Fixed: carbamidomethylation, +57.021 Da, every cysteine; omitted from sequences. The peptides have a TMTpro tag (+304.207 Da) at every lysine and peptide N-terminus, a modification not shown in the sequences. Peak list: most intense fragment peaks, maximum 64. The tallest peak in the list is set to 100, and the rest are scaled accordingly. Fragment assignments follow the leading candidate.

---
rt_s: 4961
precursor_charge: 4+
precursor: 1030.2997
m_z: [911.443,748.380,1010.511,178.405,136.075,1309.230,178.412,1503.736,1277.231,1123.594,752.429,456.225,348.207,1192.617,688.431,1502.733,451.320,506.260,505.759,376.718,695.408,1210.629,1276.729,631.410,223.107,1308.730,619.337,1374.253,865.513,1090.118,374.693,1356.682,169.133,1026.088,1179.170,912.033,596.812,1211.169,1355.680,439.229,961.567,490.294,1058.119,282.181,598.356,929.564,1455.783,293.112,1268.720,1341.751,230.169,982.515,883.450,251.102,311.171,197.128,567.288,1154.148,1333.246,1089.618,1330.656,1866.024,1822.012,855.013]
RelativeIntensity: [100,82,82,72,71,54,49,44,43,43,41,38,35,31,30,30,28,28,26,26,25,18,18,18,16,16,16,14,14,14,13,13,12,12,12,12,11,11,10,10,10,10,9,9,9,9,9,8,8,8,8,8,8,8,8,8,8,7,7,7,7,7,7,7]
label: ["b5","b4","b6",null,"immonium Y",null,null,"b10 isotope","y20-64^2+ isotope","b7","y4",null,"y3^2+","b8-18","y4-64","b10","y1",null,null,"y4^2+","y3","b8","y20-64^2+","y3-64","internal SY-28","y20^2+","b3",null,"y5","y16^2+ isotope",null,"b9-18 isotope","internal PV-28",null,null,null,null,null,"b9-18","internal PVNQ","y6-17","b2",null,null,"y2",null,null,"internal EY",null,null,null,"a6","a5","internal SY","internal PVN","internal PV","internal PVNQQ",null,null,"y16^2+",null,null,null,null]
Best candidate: GQEEYVLSYEPVNQQEVNYTRPVIILGPM[+15.9949]K (confidence 90%)
Formula: C173[13C]14H295N41[15N]4O56S; Calculated mass: 4117.1691 Da; Precursor mass error: +0.1 ppm; Matched intensity: 68%; Observed mass: 4117.170 Da; Residues whose order the peaks leave open: G1-Q2, Y9-E10, P11-Q14, Q15-I25

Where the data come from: The specimen is from Homo sapiens. Conditions of this sample: strain: HCT116; material: cell lysate; extract: soluble fraction after 48-58 °C heat gradient; multiplexed treatments: water control, O-acetyl-ADP-ribose, ADP-ribose, nicotinamide, NAD, AMP (1 mM each). Proteolytic enzyme: trypsin. The peptide ions were fragmented by HCD; the mass spectrometer was Orbitrap Fusion Lumos.